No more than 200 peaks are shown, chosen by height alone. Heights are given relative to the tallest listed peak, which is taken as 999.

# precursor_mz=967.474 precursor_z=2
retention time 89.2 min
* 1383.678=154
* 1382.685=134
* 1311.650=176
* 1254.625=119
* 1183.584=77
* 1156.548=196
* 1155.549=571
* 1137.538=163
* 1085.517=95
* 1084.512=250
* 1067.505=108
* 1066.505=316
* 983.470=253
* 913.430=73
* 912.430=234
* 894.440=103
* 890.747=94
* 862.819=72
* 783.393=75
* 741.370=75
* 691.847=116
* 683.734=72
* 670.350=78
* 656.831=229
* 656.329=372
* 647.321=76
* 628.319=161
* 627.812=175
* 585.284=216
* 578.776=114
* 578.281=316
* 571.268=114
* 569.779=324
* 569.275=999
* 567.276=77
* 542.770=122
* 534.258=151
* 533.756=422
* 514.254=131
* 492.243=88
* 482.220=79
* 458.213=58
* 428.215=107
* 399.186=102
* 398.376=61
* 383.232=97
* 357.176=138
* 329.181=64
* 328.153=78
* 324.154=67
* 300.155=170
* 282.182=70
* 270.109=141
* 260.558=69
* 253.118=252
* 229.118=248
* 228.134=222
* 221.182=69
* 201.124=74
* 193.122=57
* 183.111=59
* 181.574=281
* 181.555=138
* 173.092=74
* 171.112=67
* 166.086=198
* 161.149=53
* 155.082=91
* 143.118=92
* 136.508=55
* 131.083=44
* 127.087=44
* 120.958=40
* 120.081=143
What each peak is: imm. F = 120.081; y1 = 166.086; internal AVG = 228.134; y2 = 253.118; b3 = 282.182; internal AVE = 300.155; y3 = 324.154; internal PTE = 328.153; internal TAVG = 329.181; internal GAVE = 357.176; b4 = 383.232; internal PTEA = 399.186; internal PITSD = 514.254; b6-18 = 567.276; b6 = 585.284; b8 = 783.393; b9 = 912.430; b9 iso1 = 913.430; b10 = 983.470; b11-18 = 1066.505; b11-18 iso1 = 1067.505; b11 = 1084.512; b11 iso1 = 1085.517; b12-18 = 1137.538; b12 = 1155.549; b12 iso1 = 1156.548; b13 = 1254.625; b14 = 1311.650; b15 = 1382.685; b15 iso1 = 1383.678
Top candidate: APITSDPTEATAVGAVEASF, very strong, 98%
Modified residues: none
Elemental formula: C84H132N20O32
Calculated monoisotopic mass: 1932.9317 Da
Share of listed intensity explained: 44%
Backbone bonds with an ion: 14 of 19
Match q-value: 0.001
Source protein: Pyruvate kinase PKM (PKM, P14618)
Position in protein: 402-421
Species: Homo sapiens

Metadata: Sample source (organism): Homo sapiens. Enzymatic digestion was performed using chymotrypsin. MS/MS on Orbitrap Eclipse, fragmentation by HCD.